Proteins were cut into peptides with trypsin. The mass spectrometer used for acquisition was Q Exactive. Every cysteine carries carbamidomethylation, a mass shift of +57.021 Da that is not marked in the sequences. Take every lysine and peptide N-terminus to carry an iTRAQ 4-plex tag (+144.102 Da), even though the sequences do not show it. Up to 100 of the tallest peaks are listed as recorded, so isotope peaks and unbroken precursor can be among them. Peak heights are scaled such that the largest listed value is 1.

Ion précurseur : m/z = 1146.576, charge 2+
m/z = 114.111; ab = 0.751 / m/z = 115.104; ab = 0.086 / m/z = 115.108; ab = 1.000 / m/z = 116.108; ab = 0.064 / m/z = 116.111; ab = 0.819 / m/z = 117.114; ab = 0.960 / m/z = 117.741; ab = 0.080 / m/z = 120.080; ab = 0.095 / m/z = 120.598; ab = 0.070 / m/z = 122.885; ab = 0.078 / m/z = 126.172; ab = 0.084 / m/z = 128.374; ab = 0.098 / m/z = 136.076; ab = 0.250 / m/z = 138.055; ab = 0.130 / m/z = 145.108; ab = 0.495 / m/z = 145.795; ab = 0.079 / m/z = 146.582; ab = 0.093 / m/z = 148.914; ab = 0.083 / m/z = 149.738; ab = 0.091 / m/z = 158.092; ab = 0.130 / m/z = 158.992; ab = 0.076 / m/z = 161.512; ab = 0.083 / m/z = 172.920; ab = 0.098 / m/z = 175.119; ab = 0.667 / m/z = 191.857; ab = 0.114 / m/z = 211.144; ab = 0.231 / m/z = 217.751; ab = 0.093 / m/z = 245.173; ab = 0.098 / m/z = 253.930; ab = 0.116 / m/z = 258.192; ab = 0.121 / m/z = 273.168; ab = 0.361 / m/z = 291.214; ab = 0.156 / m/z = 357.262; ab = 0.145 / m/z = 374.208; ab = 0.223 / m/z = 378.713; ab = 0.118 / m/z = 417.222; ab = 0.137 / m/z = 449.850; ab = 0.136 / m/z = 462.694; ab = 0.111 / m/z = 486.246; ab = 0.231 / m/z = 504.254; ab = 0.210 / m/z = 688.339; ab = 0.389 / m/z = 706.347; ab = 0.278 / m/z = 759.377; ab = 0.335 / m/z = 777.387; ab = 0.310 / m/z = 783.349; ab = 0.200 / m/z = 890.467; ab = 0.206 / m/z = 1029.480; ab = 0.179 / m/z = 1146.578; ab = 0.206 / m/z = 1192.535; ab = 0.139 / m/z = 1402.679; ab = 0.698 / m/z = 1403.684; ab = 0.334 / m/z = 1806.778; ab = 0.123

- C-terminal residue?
  R = arginine.

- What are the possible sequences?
  QSGSTTALPLYFVGLYCDR
Reliability: 99%
Alternative assignments: n/a

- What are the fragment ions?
  114.111 reporter ion, 115.104 reporter ion, 115.108 reporter ion, 116.108 reporter ion, 116.111 reporter ion, 117.114 reporter ion, 120.080 immonium F, 136.076 immonium Y, 145.108 tag ion, 158.092 y1-NH3, 175.119 y1, 211.144 int. LP, 245.173 a1, 273.168 b1, 374.208 int. PLY, 417.222 b3, 486.246 b4-H2O, 504.254 b4, 688.339 b6-H2O, 706.347 b6, 759.377 b7-H2O, 777.387 b7, 783.349 y6, 890.467 b8, 1029.480 y8, 1146.578 precursor²⁺, 1192.535 y9, 1402.679 y11, 1403.684 y11 13C

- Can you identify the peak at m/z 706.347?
  m/z: 706.347 | Ion: b6 | Description: the first 6 residues (QSGSTT), charge 1+

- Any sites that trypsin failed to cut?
  No missed sites.